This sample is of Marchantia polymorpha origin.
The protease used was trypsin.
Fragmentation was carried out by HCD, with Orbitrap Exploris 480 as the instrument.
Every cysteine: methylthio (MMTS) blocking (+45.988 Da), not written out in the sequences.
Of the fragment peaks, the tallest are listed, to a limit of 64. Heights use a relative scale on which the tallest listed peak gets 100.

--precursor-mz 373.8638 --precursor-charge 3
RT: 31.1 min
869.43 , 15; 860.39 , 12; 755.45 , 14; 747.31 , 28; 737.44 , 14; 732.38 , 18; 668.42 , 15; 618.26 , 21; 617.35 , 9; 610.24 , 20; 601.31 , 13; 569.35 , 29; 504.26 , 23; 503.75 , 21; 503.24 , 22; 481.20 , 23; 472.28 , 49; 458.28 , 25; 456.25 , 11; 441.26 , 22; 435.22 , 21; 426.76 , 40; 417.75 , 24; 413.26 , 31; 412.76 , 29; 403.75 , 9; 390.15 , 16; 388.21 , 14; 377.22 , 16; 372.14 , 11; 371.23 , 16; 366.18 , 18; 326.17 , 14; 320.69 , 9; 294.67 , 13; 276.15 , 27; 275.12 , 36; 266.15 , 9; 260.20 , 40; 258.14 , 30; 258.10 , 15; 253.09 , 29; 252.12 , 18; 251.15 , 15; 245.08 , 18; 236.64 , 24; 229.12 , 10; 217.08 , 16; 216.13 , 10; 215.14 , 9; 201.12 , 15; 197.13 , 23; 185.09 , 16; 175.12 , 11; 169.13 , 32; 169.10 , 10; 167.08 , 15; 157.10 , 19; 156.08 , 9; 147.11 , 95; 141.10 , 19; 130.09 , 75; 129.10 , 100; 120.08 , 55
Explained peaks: [(147.11, "y1 +K"), (260.20, "y2 +L"), (504.26, "y4 +DE"), (617.35, "y5 +L"), (732.38, "y6 +D"), (869.43, "y7 +H"), (435.22, "y7 2+"), (503.75, "y8 2+ +H"), (251.15, "b2 +IH"), (388.21, "b3 +H"), (503.24, "b4 +D"), (252.12, "b4 2+"), (366.18, "b6 2+ +LD"), (860.39, "b7 +E"), (129.10, "y1-H2O"), (130.09, "y1-NH3"), (371.23, "y3-H2O"), (390.15, "int HHD"), (481.20, "int HDLD")]
Leading candidate: IHHDLDELK
Confidence in the match: firm, 99%
Lower-ranked matches: -
Modified residues: none; Chemical formula: C49H78N14O16; Monoisotopic mass: 1118.5720 Da; Error: -2.2 ppm; Backbone bonds with an ion: 8 of 8; Neutral mass: 1118.570 Da; Order not fixed by the main ion series: none